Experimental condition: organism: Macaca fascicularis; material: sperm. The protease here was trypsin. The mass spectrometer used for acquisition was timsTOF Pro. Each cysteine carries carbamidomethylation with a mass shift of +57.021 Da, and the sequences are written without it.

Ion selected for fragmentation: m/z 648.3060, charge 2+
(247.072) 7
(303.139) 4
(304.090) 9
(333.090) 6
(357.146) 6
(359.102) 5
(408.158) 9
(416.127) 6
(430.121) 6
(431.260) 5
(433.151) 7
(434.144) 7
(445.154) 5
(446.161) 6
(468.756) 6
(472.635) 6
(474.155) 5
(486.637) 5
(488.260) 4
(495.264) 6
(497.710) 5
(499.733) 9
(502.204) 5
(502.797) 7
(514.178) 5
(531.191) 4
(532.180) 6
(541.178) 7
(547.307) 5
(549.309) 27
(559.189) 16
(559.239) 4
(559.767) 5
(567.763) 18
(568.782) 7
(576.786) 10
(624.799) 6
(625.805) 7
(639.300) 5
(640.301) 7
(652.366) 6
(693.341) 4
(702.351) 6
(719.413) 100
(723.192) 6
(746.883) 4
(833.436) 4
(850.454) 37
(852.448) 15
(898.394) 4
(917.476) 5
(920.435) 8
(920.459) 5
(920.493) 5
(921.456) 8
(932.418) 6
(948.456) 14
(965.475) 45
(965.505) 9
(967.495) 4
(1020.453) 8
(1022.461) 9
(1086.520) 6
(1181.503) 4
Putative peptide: GSWN[Deamidated]MGIFLNR, probability 0.80
Observed mass: 1294.597 Da
Ions assigned: {"y4": 549.31, "y6": 719.41, "y7": 850.45, "y8": 965.48, "b4": 446.16, "y7-NH3": 833.44, "y8-NH3": 948.46, "y9-NH3²⁺": 567.76, "b5-H2O": 559.19, "a3": 303.14, "p-H2O²⁺": 639.30, "N[Deamidated]M internal": 247.07, "GIFL internal": 431.26, "WN[Deamidated]M internal": 433.15}